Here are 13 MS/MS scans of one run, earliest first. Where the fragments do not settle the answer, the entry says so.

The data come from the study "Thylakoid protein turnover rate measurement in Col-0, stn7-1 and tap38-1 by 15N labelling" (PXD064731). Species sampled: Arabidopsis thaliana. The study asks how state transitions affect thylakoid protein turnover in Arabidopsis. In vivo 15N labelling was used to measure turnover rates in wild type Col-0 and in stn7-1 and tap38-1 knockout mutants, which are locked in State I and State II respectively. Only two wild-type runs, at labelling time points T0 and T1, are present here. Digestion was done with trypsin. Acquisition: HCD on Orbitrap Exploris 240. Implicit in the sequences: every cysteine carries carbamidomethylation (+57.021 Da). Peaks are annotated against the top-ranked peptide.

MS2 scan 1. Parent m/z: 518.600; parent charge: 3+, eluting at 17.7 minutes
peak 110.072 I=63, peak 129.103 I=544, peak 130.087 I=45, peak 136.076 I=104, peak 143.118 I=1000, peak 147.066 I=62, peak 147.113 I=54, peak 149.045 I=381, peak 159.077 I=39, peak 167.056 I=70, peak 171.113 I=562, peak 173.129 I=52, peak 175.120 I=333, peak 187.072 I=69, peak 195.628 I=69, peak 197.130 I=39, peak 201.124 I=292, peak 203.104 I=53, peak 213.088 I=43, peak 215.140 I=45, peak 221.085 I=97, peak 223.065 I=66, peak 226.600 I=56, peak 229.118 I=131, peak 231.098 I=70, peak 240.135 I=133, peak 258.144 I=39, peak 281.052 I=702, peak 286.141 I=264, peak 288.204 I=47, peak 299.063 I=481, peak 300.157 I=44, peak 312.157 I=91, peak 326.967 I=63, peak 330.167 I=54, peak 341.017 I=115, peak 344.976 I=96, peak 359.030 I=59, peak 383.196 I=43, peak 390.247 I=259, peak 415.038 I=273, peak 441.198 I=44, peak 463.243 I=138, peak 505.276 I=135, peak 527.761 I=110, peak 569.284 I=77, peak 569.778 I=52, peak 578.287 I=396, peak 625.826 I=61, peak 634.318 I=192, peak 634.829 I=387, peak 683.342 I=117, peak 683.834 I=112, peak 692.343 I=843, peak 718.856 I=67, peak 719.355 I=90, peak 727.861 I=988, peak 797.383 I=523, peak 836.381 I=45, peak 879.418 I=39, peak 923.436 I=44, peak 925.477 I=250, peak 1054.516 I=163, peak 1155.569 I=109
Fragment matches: 136.08 immonium Y | 143.12 a2 | 159.08 int AD-CO | 171.11 b2 | 175.12 y1 | 187.07 int AD | 195.63 y3 2+ | 197.13 int LT-H2O | 201.12 int DL-CO | 203.10 int TE-CO | 213.09 int TE-H2O | 215.14 int LT | 229.12 int DL | 231.10 int TE | 258.14 a3 | 286.14 b3 | 300.16 int ADL | 312.16 int DLT-H2O | 330.17 int DLT | 390.25 y3 | 463.24 y7 2+ | 505.28 y4 | 527.76 y8 2+ | 569.28 y9-H2O 2+ | 569.78 y9-NH3 2+ | 578.29 y9 2+ | 625.83 y10-H2O 2+ | 634.32 y5 | 634.83 y10 2+ | 683.34 y11-H2O 2+ | 683.83 y11-NH3 2+ | 692.34 y11 2+ | 718.86 y12-H2O 2+ | 719.36 y12-NH3 2+ | 727.86 y12 2+ | 797.38 y6 | 925.48 y7 | 1054.52 y8 | 1155.57 y9
Ranked matches:
- VADLTEKYEDSKR [secure, 99%]
Formula: C66H108N18O25
Explained intensity: 70%
Bond coverage: 11 of 12
Order not shown by the fragments: S11-K12

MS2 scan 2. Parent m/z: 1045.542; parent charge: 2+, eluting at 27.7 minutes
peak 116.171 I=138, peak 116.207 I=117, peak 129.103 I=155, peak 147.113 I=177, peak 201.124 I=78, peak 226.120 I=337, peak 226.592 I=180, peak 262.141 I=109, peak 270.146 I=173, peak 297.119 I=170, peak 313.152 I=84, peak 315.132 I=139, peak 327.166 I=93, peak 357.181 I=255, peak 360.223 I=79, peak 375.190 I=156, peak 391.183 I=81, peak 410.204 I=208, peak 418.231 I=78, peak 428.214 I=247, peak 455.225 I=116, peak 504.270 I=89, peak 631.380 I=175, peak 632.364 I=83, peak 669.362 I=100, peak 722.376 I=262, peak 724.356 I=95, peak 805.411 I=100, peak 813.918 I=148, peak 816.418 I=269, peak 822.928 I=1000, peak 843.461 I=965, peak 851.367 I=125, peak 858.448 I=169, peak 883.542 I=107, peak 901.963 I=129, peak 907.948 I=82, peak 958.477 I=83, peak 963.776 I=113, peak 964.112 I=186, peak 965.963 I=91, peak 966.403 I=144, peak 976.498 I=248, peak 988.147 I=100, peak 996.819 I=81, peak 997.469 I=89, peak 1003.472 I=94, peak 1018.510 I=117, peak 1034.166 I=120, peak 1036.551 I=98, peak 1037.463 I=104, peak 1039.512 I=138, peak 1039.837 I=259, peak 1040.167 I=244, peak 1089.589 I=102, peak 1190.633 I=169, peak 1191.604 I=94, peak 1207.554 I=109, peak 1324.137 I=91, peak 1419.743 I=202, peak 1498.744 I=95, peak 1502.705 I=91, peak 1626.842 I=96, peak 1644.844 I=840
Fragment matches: 129.10 y1-H2O | 147.11 y1 | 201.12 int SI | 226.12 int PQ | 262.14 y2 | 270.15 b3-H2O | 327.17 int PQT | 357.18 b4-H2O | 375.19 b4 | 391.18 y3 | 428.21 b5-H2O | 455.23 int PQTQ | 504.27 y4 | 632.36 y5 | 669.36 int PQTQTI | 813.92 y14-H2O 2+ | 822.93 y14 2+ | 858.45 y15 2+ | 901.96 y16 2+ | 976.50 y8 | 1089.59 y9 | 1190.63 y10 | 1419.74 y12 | 1626.84 y14-H2O | 1644.84 y14
Ranked matches:
- SSISAPQTQTINTEKLEDK [secure, 99%]
Formula: C87H148N24O35
Explained intensity: 48%
Bond coverage: 12 of 18
Order not shown by the fragments: S1-I3, P6-Q7, T8-Q9, N12-E14

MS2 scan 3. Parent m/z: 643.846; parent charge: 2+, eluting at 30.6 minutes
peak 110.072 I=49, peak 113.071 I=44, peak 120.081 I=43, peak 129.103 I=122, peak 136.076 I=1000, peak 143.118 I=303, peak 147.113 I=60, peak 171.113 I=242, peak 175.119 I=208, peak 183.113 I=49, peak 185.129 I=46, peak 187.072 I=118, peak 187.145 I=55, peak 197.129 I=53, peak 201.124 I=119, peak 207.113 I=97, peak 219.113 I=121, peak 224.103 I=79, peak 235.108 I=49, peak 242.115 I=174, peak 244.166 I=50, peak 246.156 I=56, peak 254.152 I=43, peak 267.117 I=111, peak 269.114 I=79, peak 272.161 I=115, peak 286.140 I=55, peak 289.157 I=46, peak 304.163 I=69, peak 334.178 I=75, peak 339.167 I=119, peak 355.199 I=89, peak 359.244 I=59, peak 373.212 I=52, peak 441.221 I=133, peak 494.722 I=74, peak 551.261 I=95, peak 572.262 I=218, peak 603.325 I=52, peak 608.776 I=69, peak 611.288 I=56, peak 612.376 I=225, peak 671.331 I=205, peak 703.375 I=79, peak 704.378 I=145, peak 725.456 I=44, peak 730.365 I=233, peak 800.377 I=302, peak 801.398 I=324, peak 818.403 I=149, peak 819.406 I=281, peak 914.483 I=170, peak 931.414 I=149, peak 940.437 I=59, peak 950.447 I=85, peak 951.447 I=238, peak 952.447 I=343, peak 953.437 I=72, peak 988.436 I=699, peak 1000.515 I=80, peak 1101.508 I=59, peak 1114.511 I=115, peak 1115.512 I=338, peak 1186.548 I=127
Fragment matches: 129.10 y1-H2O | 147.11 y1 | 242.12 b3-H2O | 355.20 b4-H2O | 373.21 b4 | 730.37 y6 | 801.40 y7 | 914.48 y8
Ranked matches:
- ASTLIAPEVEEK [probable, 90%]
Formula: C56H95N13O21
Explained intensity: 13%
Bond coverage: 4 of 11
Order not shown by the fragments: A1-L4, P7-E11

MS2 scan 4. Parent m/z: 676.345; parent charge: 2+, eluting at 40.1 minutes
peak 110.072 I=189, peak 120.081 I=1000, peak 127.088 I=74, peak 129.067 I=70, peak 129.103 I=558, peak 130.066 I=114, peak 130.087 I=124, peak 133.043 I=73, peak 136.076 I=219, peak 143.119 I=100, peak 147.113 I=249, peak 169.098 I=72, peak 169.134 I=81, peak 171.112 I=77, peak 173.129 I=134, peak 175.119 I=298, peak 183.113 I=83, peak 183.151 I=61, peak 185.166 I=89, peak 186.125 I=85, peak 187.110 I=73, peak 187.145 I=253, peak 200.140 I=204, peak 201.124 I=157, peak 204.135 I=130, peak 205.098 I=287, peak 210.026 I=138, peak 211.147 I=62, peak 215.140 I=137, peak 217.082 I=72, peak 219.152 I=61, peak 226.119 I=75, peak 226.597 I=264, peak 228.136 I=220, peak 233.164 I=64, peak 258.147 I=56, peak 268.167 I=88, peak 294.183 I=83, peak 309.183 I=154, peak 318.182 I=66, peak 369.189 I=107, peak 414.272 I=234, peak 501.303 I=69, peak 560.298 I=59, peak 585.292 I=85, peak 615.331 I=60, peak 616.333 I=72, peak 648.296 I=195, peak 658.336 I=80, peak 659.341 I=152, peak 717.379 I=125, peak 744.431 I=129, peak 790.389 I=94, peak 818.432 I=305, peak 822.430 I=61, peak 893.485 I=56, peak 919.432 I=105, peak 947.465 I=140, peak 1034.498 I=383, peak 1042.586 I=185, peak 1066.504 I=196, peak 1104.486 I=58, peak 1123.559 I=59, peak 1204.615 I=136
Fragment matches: 120.08 immonium F | 129.10 y1-H2O | 130.09 y1-NH3 | 147.11 y1 | 186.13 y2-H2O | 187.11 y2-NH3 | 204.14 y2 | 205.10 b2 | 258.15 int GLS | 268.17 int PLG | 318.18 b3 | 414.27 y4 | 501.30 y5 | 616.33 y6 | 717.38 y7 | 818.43 y8 | 947.47 y9 | 1034.50 y10 | 1204.62 y12
Ranked matches:
- FGLSETTDSPLGK [secure, 99%]
Formula: C59H94N14O22
Explained intensity: 44%
Bond coverage: 11 of 12
Order not shown by the fragments: P10-L11

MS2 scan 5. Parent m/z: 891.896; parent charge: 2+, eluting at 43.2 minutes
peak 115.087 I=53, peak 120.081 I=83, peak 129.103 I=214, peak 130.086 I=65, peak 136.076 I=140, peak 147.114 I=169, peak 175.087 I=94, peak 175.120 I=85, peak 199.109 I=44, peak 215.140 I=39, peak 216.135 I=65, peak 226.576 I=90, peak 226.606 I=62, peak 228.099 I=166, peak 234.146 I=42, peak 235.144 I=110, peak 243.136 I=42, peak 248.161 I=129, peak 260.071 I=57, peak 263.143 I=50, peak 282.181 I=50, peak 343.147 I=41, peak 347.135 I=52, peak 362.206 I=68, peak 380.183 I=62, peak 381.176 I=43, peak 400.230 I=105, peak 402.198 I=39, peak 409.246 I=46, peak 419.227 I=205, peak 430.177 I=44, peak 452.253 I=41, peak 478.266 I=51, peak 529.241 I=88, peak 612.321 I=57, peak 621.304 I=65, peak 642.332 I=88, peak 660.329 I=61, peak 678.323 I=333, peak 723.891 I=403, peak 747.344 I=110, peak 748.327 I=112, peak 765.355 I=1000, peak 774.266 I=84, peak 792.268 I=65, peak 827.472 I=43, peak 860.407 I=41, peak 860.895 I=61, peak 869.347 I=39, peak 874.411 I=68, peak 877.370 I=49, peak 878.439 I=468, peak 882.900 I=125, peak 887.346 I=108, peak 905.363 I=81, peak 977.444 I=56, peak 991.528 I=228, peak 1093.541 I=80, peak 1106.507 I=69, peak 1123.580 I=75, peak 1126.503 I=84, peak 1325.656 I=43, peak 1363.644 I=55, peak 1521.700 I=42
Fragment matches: none
Ranked matches: none found

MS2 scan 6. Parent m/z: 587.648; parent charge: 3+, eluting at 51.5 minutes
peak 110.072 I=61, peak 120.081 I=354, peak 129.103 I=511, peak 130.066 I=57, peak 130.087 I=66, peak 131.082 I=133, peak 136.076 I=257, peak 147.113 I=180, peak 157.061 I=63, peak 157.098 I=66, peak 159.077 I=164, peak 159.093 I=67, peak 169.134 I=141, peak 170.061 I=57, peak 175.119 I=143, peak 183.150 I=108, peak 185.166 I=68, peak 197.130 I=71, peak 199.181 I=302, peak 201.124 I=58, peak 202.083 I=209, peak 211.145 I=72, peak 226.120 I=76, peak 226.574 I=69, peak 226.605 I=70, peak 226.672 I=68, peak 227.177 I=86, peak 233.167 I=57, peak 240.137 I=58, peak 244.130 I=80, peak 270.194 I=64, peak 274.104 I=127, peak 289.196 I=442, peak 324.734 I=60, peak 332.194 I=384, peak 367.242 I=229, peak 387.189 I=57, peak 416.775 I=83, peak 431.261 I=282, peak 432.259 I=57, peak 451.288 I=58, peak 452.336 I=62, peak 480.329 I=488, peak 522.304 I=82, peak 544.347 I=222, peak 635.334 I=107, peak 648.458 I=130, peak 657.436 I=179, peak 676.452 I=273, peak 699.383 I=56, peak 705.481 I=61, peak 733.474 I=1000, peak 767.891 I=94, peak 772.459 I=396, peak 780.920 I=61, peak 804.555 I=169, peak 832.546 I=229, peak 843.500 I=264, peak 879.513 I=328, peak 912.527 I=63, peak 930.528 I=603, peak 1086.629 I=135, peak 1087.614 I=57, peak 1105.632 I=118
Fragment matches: 175.12 y1 | 199.18 a2 | 227.18 b2 | 635.33 y5 | 767.89 y13 2+ | 843.50 y7-H2O
Ranked matches:
- LINDTLDDLIATCKR [uncertain, 60%]
Likely co-fragmented peptide: LRPIPVGVSADLLVGQK (3+), giving 147.11 y1 | 270.19 b2 | 332.19 y3 | 431.26 y4 | 480.33 b4 | 544.35 y5 | 676.45 b6 | 733.47 b7 | 772.46 y7 | 832.55 b8 | 930.53 y9 | 1105.63 b11

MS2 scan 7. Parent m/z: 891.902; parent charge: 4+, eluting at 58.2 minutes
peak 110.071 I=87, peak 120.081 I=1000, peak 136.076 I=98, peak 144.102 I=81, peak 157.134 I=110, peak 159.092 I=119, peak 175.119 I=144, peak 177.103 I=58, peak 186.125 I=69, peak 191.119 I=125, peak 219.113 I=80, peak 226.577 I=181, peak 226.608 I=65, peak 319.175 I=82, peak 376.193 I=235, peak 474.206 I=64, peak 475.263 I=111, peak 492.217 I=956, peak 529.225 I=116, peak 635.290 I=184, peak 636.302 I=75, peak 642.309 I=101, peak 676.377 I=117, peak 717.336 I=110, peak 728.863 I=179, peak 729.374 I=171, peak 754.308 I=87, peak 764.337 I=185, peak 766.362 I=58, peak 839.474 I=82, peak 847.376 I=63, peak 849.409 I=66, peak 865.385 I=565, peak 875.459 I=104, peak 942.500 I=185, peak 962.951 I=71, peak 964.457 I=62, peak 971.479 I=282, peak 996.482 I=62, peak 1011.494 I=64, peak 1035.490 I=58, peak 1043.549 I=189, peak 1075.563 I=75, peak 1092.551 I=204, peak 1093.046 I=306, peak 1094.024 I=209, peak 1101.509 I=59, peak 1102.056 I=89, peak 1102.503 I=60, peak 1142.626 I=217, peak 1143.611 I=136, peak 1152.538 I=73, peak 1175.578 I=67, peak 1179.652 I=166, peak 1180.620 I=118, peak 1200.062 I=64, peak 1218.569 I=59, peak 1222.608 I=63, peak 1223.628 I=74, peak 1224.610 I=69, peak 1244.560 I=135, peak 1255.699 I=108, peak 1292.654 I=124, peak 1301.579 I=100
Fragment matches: 110.07 immonium H | 120.08 immonium F | 175.12 y1 | 191.12 a2 | 219.11 b2 | 319.18 y3 | 376.19 y4 | 475.26 y5 | 635.29 y6 | 717.34 b6 | 764.34 y7 | 847.38 y8-H2O | 865.39 y8 | 964.46 y9
Ranked matches:
- AFFDVHDQEGSFPGGVHLEMTGQNVTECVGGSR [probable, 90%]
Formula: C152H226N44O52S2
Explained intensity: 32%
Bond coverage: 10 of 32
Order not shown by the fragments: A1-F2, F3-H6, D7-N24, G31-S32

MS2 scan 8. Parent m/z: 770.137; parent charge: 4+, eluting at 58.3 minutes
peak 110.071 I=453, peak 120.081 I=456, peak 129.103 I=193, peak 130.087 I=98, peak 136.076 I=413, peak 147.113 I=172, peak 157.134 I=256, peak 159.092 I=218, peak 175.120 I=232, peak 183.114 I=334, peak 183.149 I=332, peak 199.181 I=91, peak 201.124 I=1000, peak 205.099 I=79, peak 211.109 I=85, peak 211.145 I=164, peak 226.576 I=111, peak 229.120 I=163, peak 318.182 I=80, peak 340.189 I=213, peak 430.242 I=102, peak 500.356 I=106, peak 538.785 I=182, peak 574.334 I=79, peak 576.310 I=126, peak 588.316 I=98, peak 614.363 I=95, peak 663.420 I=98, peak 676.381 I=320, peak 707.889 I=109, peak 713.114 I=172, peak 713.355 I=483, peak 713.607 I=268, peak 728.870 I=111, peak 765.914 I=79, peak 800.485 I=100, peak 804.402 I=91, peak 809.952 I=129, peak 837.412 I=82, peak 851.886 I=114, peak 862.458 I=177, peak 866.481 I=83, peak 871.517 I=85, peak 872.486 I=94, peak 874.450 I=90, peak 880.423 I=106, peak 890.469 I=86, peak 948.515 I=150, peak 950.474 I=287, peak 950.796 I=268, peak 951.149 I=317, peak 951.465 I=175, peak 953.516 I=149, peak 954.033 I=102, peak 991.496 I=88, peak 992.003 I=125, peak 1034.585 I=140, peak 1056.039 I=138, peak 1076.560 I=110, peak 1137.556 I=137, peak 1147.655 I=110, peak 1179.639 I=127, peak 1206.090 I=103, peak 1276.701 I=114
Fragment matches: 110.07 immonium H | 120.08 immonium F | 136.08 immonium Y | 175.12 y1 | 183.15 int PI-CO | 201.12 a2 | 205.10 int FG | 211.11 b2-H2O | 211.15 int PI | 229.12 b2 | 340.19 int PIE | 500.36 y4 | 574.33 y9 2+ | 663.42 y5 | 800.49 y6 | 804.40 y19 3+ | 837.41 y20 3+ | 871.52 y7 | 874.45 y14 2+ | 880.42 y21 3+ | 950.47 y23 3+ | 991.50 y16 2+ | 992.00 y16 2+ isotope | 1034.59 y8 | 1056.04 y17 2+ | 1137.56 y18 2+ | 1147.66 y9 | 1206.09 y19 2+ | 1276.70 y10
Ranked matches:
- EVPIEVHYESFGNYHEIYAHYLIVR [secure, 99%]
Formula: C145H205N35O40
Explained intensity: 50%
Bond coverage: 16 of 24
Order not shown by the fragments: E1-V2, P3-I4, S10-F11, G12-H15, L22-V24

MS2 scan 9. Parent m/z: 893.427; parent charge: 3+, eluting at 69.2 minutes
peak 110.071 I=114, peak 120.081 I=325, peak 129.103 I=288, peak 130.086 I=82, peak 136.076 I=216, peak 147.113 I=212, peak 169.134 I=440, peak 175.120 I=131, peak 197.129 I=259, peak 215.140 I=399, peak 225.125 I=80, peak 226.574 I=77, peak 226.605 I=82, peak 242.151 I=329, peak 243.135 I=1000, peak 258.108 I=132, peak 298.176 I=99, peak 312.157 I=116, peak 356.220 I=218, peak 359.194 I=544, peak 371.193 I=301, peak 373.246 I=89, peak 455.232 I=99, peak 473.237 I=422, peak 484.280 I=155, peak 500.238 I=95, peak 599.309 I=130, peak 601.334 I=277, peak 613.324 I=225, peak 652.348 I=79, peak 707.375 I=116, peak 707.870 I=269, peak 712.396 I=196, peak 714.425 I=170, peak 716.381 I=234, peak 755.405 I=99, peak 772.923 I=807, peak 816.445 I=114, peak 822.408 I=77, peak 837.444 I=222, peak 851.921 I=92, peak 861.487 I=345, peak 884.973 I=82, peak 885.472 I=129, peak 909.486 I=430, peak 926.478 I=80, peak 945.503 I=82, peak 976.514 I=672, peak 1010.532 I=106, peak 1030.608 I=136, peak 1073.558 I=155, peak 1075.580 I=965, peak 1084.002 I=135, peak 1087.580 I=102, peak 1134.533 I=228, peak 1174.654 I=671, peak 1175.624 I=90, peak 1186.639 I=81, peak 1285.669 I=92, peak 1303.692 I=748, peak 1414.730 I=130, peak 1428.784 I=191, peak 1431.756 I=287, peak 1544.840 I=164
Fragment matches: 110.07 immonium H | 120.08 immonium F | 136.08 immonium Y | 175.12 y1 | 312.16 b3 | 851.92 y14 2+ | 909.49 y7 | 1010.53 y8 | 1084.00 y18 2+ | 1134.53 y19 2+
Ranked matches:
- VDPVTGEMFTFGYSHTPPYLTYR [probable, 90%]
Formula: C125H176N28O36S
Explained intensity: 12%
Bond coverage: 7 of 22
Order not shown by the fragments: V1-P3, G6-F9, T10-H15, P17-Y22

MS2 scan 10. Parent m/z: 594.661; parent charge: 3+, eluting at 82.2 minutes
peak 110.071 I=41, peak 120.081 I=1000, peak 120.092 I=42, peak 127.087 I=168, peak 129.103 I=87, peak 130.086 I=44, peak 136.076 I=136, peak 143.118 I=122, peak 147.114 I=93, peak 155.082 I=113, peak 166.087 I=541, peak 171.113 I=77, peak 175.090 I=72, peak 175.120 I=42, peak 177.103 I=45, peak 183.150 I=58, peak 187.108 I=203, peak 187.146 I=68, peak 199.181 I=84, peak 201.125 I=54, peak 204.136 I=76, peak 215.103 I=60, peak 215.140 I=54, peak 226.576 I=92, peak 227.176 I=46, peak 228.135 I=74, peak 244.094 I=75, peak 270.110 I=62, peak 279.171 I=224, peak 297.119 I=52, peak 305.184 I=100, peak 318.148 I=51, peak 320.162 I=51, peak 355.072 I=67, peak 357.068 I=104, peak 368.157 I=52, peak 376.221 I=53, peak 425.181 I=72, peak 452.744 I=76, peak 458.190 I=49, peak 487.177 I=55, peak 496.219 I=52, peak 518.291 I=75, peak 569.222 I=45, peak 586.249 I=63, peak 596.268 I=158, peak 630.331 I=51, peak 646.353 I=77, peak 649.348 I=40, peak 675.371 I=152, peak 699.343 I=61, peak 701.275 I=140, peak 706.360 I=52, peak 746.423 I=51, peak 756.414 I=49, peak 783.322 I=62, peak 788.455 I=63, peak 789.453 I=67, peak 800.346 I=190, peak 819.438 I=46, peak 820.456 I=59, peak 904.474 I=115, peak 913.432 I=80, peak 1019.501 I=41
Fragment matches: 120.08 immonium F | 129.10 y1-H2O | 130.09 y1-NH3 | 147.11 y1 | 187.11 y2-NH3 | 204.14 y2 | 305.18 y3 | 318.15 int AM(ox)V | 376.22 y4 | 518.29 y6 | 646.35 y7 | 649.35 b6 | 819.44 b8
Ranked matches:
- LAM(ox)VAFLGFAVQAAATGK [probable, 90%]
Formula: C82H132N20O22S
Explained intensity: 30%
Bond coverage: 8 of 17
Order not shown by the fragments: L1-F6, L7-G8, F9-V11

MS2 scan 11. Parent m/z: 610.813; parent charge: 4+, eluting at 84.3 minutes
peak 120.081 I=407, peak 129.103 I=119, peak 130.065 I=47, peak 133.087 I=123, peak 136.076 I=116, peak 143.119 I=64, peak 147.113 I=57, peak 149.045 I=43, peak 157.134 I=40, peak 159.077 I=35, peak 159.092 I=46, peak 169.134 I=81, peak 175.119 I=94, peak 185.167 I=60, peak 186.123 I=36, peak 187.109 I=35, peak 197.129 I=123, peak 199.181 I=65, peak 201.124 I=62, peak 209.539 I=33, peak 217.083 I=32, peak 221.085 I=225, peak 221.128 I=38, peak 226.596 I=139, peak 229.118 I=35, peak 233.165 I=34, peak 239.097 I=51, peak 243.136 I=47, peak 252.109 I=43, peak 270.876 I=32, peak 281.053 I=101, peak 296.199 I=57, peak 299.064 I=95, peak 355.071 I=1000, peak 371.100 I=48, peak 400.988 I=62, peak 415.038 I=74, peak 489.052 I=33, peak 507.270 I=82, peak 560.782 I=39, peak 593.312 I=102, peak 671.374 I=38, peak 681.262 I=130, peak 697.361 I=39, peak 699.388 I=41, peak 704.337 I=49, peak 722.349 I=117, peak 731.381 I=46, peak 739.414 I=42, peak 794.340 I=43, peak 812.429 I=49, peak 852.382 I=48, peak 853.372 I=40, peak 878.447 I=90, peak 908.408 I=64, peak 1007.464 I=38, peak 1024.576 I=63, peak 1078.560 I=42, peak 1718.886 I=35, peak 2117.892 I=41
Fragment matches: 175.12 y1 | 239.10 b5-H2O 2+ | 252.11 b2 | 560.78 b11 2+ | 593.31 y5 | 681.26 b7 | 704.34 y6-H2O | 722.35 y6 | 794.34 b8 | 878.45 y8 | 1007.46 b10 | 1078.56 y10 | 1718.89 b17
Ranked matches:
- NHGGEDAINVIIESLGVESSMIR [probable, 90%]
Formula: C102H170N30O37S
Explained intensity: 17%
Bond coverage: 10 of 22
Order not shown by the fragments: N1-H2, G3-A7, N9-V10, I12-E13, S14-L15, G16-V17, S19-I22

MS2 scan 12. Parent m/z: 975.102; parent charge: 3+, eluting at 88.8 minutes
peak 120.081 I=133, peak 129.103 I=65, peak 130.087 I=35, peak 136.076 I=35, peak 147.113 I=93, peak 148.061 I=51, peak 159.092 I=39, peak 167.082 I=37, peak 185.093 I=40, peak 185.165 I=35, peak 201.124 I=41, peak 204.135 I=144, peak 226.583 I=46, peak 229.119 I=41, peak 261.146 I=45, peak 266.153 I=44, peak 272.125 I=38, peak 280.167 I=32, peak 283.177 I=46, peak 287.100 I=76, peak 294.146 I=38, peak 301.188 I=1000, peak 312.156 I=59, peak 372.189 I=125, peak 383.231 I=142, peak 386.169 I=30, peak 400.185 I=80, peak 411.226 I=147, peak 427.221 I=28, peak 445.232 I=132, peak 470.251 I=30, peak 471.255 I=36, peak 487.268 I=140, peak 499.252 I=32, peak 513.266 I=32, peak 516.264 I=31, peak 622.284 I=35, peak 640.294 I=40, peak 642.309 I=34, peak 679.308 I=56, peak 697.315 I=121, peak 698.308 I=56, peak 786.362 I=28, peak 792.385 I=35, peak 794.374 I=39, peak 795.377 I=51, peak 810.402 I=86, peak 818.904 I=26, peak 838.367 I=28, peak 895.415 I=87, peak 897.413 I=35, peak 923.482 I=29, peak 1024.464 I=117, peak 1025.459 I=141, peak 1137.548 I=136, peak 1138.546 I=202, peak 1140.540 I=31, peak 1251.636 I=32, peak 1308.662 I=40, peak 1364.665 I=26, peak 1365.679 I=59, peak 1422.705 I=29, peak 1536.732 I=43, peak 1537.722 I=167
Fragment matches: 120.08 immonium F | 148.06 y1 | 201.12 a2 | 229.12 b2 | 261.15 y2 | 427.22 y4-H2O | 445.23 y4 | 516.26 y5 | 786.36 b7
Ranked matches:
- DLLDEAESSNSEDVFESNPTEVAPSLE [uncertain, 60%]

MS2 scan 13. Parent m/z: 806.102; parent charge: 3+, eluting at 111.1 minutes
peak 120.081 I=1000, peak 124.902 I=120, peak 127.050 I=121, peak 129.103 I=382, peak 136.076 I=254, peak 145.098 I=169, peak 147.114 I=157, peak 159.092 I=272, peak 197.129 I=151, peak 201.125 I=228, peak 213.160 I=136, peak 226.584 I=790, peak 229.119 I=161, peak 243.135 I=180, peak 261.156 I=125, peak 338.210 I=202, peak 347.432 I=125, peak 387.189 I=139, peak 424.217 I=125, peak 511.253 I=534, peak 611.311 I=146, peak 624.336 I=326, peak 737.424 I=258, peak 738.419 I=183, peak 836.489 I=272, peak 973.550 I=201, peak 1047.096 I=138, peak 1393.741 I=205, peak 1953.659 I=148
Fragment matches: 129.10 y1-H2O | 136.08 immonium Y | 147.11 y1 | 197.13 a2 | 261.16 y2 | 338.21 b3 | 387.19 int LGTD | 424.22 y3 | 511.25 y4 | 611.31 b6 | 624.34 y5 | 737.42 y6 | 836.49 y7 | 1393.74 y12
Ranked matches:
- (pyro)-QILGTDLDALSLEEVVLLSYNK [probable, 90%]
Formula: C109H178N24O37
Explained intensity: 45%
Bond coverage: 10 of 21
Order not shown by the fragments: Q1-L3, G4-D6, L7-L10, S11-V15